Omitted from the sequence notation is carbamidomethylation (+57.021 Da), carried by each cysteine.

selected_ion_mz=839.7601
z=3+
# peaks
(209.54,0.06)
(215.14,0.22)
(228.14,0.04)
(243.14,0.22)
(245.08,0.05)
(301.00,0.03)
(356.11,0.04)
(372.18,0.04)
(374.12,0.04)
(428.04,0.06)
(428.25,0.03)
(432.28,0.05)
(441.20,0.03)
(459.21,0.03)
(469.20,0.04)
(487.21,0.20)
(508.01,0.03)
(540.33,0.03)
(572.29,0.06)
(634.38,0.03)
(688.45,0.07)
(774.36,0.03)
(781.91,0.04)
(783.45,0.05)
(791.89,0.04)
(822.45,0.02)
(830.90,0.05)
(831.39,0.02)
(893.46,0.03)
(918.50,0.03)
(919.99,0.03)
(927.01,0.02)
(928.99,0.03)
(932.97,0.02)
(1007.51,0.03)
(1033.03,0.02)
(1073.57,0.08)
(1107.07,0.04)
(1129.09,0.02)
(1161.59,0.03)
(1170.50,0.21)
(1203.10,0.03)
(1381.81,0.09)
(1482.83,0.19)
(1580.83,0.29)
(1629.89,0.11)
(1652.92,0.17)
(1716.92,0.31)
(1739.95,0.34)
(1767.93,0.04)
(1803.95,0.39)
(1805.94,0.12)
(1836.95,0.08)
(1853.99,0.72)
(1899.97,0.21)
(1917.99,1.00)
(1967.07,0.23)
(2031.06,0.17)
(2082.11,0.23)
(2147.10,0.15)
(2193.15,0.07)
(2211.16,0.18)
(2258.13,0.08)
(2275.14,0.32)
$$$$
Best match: LEEDINSSM[Oxidation]TNSTAASR[Label:13C(6)]PPVTLR[Label:13C(6)] (0.99)
Matched intensity: 77% | Cleavages seen: 12 of 22 | Observed mass: 2516.258 Da | Order not fixed by the main ion series: L1-E2, S12-T13, A14-R17, P18-R23
Peak labels: a2 = 215.14, internal IN = 228.14, b2 = 243.14, internal ED = 245.08, internal EED-H2O = 356.11, b3 = 372.18, internal EED = 374.12, a4 = 459.21, b4-H2O = 469.20, b4 = 487.21, y10^2 = 540.33, y12^2 = 634.38, y6 = 688.45, y17-H2O^2 = 893.46, y19-NH3^2 = 1007.51, y20^2 = 1073.57, y21-H2O^2 = 1129.09, y13 = 1381.81, y14 = 1482.83, y15 = 1629.89, y16-CH4SO = 1652.92, y16 = 1716.92, y17-CH4SO = 1739.95, y17 = 1803.95, y18-CH4SO = 1853.99, y18-H2O = 1899.97, y18 = 1917.99, y19-CH4SO = 1967.07, y19 = 2031.06, y20-CH4SO = 2082.11, y21-CH4SO = 2211.16, y21-NH3 = 2258.13, y21 = 2275.14

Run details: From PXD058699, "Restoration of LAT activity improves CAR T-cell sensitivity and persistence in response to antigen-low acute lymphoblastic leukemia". Sample source (organism): Homo sapiens. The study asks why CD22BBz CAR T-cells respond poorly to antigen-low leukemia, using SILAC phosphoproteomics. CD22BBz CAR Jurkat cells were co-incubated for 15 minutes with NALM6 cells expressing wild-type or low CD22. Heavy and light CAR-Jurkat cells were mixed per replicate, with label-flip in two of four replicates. Protein cleavage by trypsin. MS/MS acquired on Q Exactive HF-X. The software merged each recognised isotope cluster into one peak at charge 1.